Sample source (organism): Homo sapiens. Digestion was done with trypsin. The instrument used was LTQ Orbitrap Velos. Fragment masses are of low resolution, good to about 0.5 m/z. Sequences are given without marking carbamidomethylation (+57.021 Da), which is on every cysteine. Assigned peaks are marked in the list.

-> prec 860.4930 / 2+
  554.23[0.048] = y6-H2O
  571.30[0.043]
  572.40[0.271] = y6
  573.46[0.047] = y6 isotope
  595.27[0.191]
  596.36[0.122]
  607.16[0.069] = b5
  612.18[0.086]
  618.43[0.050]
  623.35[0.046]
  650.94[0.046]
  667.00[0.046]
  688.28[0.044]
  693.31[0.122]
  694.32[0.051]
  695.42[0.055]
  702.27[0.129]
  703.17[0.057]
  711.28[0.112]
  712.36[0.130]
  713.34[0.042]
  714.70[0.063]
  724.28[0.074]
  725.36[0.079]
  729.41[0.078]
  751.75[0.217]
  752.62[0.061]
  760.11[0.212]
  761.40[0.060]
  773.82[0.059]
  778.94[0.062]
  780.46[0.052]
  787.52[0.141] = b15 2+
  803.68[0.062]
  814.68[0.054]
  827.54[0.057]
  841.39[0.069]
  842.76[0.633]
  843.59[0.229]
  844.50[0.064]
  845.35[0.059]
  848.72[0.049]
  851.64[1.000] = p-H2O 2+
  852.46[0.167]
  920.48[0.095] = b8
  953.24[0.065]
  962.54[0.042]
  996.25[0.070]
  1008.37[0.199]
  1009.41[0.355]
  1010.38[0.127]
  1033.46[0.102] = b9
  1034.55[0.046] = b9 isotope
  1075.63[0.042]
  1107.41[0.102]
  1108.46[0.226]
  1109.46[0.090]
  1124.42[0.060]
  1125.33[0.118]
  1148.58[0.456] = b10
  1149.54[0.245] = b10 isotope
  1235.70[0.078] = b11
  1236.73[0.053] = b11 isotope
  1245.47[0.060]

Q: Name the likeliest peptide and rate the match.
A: RIHAESLLLDSPAVAK
Assignment confidence: high
Other candidates: none found

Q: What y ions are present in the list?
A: y6.

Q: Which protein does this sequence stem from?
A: Oxysterol-binding protein-related protein 3 (OSBPL3, Q9H4L5), residues 400 to 415.